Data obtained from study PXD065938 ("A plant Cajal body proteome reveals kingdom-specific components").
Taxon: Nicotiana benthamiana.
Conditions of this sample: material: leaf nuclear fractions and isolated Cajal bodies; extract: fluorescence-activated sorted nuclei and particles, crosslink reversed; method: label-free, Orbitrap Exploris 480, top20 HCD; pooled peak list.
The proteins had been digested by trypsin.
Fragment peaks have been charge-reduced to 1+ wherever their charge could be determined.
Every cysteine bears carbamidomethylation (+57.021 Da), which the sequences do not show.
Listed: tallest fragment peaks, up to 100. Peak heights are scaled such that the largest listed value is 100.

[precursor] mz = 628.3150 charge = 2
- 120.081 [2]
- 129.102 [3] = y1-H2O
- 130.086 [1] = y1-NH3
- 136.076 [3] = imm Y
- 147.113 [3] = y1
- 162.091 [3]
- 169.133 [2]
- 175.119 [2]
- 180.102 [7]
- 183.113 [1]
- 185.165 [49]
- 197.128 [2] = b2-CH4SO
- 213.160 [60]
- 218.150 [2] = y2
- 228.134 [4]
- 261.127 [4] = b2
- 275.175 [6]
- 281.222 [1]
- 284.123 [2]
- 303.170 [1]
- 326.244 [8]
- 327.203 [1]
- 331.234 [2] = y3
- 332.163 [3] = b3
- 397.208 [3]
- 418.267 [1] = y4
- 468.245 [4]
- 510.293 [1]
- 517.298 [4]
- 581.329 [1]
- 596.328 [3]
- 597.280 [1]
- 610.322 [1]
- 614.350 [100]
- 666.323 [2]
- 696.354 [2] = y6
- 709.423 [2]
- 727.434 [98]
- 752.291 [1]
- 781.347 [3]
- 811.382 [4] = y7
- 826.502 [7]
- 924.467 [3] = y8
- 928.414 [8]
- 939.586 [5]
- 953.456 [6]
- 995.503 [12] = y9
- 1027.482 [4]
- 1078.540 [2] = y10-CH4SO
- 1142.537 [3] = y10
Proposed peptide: LM[+15.9949]ALDYDSLAK 90%
Molecular formula: C55H90N12O19S; Theoretical neutral mass: 1254.6166 Da; Matched intensity: 11%; Backbone bonds with an ion: 9 of 10; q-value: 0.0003; Precursor neutral mass: 1254.615 Da